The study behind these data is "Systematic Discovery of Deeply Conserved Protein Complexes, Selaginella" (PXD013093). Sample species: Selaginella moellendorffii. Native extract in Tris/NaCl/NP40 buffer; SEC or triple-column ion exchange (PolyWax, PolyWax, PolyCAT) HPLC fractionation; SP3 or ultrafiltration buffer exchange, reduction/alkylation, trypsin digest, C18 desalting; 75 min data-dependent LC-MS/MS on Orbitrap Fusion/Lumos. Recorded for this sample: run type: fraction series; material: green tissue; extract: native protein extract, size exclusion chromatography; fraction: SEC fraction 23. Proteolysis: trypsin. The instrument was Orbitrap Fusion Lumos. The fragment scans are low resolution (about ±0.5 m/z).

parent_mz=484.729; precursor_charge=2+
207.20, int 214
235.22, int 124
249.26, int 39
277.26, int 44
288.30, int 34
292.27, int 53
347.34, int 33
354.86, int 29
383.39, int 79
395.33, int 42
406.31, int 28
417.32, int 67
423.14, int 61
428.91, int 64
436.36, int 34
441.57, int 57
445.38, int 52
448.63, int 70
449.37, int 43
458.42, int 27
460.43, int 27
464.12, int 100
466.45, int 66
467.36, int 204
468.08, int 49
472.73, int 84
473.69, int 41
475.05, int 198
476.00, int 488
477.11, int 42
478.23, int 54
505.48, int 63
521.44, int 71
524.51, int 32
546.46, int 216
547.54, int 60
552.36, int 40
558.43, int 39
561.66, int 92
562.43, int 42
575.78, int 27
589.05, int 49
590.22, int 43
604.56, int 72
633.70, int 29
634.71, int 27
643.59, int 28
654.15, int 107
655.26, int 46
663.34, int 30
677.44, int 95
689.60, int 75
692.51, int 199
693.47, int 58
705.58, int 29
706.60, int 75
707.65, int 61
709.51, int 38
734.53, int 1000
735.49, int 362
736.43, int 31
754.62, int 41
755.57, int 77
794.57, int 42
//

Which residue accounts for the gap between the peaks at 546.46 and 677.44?
The difference is 130.98, which corresponds to methionine (M), residue mass 131.04.

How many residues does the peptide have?
Residue count: 8.

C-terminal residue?
That is arginine (R).

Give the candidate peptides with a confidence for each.
SFGMEEIR (0.99)

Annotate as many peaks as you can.
207.20 = a2, 235.22 = b2, 288.30 = y2, 292.27 = b3, 417.32 = y3, 476.00 = precursor-H2O++, 546.46 = y4, 547.54 = y4 M+1, 552.36 = b5, 663.34 = b6-H2O, 677.44 = y5, 734.53 = y6, 735.49 = y6 M+1

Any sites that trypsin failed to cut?
The peptide contains none.

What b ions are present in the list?
b2, b3 and b5.

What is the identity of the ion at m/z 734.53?
The ion observed at m/z 734.53 is y6. It represents the last 6 residues (GMEEIR), charge 1+.

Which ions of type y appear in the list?
y2, y3, y4, y5 and y6.